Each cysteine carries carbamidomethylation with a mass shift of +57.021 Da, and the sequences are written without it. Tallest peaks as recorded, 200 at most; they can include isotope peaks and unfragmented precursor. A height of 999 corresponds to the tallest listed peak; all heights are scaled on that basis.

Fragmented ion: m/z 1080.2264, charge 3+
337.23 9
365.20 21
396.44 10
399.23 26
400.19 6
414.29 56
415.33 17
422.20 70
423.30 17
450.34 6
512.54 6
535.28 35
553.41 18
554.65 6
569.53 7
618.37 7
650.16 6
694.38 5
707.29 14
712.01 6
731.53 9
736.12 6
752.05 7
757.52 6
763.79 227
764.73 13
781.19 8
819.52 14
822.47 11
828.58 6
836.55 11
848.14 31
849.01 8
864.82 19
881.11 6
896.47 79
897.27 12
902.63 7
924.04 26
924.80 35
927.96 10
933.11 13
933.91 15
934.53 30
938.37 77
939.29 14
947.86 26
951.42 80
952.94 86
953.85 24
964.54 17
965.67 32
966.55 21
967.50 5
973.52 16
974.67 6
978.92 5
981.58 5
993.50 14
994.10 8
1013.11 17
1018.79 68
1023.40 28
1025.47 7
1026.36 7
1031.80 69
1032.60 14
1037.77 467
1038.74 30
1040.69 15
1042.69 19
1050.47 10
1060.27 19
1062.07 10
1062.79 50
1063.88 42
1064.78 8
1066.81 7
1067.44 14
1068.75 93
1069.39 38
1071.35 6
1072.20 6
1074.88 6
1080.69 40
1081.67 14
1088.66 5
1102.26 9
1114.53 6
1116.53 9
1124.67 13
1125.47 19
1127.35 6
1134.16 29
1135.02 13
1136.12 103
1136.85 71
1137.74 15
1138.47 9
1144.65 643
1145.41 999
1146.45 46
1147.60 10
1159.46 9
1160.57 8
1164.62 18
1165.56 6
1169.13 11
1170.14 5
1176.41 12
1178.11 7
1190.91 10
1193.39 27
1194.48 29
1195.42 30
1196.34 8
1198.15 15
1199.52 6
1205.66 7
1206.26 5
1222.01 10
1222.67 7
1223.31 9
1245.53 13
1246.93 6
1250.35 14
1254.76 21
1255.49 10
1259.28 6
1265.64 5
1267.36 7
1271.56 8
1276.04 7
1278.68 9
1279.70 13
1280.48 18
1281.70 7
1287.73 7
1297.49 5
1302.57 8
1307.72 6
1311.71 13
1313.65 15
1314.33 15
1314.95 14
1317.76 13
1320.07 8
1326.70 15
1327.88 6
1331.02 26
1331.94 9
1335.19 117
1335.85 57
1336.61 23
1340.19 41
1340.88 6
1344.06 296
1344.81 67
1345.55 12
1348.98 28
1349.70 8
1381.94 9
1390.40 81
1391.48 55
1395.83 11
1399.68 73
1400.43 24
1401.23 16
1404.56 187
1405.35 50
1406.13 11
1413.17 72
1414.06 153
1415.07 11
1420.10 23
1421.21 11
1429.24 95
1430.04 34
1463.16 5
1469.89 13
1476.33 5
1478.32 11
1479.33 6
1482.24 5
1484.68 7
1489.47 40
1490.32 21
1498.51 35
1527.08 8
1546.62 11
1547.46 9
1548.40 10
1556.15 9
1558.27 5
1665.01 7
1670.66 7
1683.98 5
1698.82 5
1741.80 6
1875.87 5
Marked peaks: none
Matches: unidentified

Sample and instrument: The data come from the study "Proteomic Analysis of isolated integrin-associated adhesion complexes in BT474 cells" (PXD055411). The sample is from Homo sapiens. The sample: strain: BT474; material: isolated integrin-associated adhesion complexes. Acquisition instrument: LTQ FT. Fragments were measured at unit resolution, so match them within 0.5 m/z.